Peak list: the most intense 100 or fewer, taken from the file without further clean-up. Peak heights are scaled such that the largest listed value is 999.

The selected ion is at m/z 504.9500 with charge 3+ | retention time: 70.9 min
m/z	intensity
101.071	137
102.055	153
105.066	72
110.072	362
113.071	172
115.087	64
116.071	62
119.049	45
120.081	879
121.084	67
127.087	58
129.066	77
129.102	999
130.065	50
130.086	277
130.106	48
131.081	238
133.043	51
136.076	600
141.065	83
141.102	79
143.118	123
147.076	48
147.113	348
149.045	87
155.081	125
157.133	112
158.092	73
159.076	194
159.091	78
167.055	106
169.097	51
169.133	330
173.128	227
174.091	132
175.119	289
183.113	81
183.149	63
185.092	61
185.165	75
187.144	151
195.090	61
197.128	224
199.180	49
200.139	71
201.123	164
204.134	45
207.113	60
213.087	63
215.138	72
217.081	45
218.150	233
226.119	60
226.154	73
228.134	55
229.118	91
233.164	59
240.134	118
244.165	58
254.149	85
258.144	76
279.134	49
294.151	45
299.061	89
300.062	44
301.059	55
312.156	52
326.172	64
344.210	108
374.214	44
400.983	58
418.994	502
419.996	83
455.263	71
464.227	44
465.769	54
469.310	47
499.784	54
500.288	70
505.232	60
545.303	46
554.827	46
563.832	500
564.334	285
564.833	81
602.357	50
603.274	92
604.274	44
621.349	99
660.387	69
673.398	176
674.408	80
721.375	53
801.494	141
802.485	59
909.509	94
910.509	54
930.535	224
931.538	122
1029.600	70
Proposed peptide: GTLDPVEKALRDAK
Reliability: 99%
Runners-up: n/a
Elemental formula: C65H113N19O22 | Calculated mass: 1511.8308 Da | Precursor error: -1.7 ppm | Explained intensity: 38% | Bonds covered: 10 of 13 | Protein match: Heat shock cognate 71 kDa protein (HSPA8, P11142) | Species: Homo sapiens | Precursor neutral mass: 1511.828 Da
Annotated peaks: 129.10 y1-H2O, 563.83 y10++, 147.11 y1, 564.33 y10++ iso1, 130.09 y1-NH3, 131.08 a2, 218.15 y2, 930.54 y8, 159.08 b2, 673.40 y6, 201.12 y2-NH3, 102.06 E immonium, 801.49 y7, 931.54 y8 iso1, 621.35 y11++, 254.15 b3-H2O, 141.07 b2-H2O, 564.83 y10++ iso2, 674.41 y6 iso1, 200.14 y2-H2O, 1029.60 y9, 326.17 internal LDP, 244.17 a3, 465.77 y8++, 312.16 internal DPV, 602.36 y5, 130.11 y1-H2O iso1, 554.83 y10-H2O++

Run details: The analysed material came from Homo sapiens. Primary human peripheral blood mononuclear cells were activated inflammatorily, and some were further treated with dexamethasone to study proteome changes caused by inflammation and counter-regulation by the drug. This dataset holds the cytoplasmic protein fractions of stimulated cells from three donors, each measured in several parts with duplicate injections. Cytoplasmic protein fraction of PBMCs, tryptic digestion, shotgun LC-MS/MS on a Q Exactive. Experimental condition: material: peripheral blood mononuclear cells; treatment: inflammatory stimulation; extract: cytoplasmic protein fraction; method: Q Exactive, shotgun LC-MS/MS. Cleaved with trypsin. Fragmentation = HCD.